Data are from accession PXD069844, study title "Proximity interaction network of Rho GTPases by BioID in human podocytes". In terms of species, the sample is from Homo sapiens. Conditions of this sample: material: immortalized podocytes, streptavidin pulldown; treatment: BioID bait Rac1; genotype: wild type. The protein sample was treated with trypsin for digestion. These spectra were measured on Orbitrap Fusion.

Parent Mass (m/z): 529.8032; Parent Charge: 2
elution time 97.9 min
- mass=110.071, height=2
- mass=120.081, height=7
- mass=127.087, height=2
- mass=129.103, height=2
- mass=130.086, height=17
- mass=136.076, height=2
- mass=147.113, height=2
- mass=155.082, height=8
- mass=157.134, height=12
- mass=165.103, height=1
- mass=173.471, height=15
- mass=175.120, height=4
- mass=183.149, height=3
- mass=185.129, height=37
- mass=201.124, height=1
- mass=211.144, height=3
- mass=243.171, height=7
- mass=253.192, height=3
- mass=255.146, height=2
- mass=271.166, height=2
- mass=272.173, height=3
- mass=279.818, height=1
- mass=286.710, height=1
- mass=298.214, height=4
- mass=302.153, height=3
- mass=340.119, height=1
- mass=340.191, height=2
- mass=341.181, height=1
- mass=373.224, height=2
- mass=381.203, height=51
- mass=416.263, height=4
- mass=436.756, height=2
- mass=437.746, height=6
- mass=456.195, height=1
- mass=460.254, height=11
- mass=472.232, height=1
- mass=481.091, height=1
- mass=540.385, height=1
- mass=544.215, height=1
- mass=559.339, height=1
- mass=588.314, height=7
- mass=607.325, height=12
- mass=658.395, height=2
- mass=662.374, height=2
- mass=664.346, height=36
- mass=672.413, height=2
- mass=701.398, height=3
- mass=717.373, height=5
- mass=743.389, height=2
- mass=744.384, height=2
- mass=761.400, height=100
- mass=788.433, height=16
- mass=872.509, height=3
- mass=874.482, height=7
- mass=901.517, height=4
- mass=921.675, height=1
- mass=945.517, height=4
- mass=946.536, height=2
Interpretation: LALPGFSTPR
Match confidence: secure, 99%
Elemental formula: C49H79N13O13
Share of listed intensity explained: 72%
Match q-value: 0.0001
Species: Homo sapiens
Order not shown by the fragments: none
Matched peaks:
- mass=110.071, height=2 none
- mass=120.081, height=7 F immonium
- mass=127.087, height=2 int(PG-CO)
- mass=129.103, height=2 none
- mass=130.086, height=17 none
- mass=136.076, height=2 none
- mass=147.113, height=2 none
- mass=155.082, height=8 int(PG)
- mass=157.134, height=12 a2
- mass=165.103, height=1 none
- mass=173.471, height=15 none
- mass=175.120, height=4 y1
- mass=183.149, height=3 int(LP-CO)
- mass=185.129, height=37 b2
- mass=201.124, height=1 none
- mass=211.144, height=3 int(LP)
- mass=243.171, height=7 none
- mass=253.192, height=3 none
- mass=255.146, height=2 y2-NH3
- mass=271.166, height=2 none
- mass=272.173, height=3 y2
- mass=279.818, height=1 none
- mass=286.710, height=1 none
- mass=298.214, height=4 b3
- mass=302.153, height=3 int(PGF)
- mass=340.119, height=1 none
- mass=340.191, height=2 none
- mass=341.181, height=1 none
- mass=373.224, height=2 y3
- mass=381.203, height=51 y7^2
- mass=416.263, height=4 none
- mass=436.756, height=2 none
- mass=437.746, height=6 y8^2
- mass=456.195, height=1 none
- mass=460.254, height=11 y4
- mass=472.232, height=1 none
- mass=481.091, height=1 none
- mass=540.385, height=1 none
- mass=544.215, height=1 none
- mass=559.339, height=1 none
- mass=588.314, height=7 none
- mass=607.325, height=12 y5
- mass=658.395, height=2 none
- mass=662.374, height=2 none
- mass=664.346, height=36 y6
- mass=672.413, height=2 none
- mass=701.398, height=3 none
- mass=717.373, height=5 none
- mass=743.389, height=2 y7-H2O
- mass=744.384, height=2 none
- mass=761.400, height=100 y7
- mass=788.433, height=16 none
- mass=872.509, height=3 none
- mass=874.482, height=7 y8
- mass=901.517, height=4 none
- mass=921.675, height=1 none
- mass=945.517, height=4 y9
- mass=946.536, height=2 none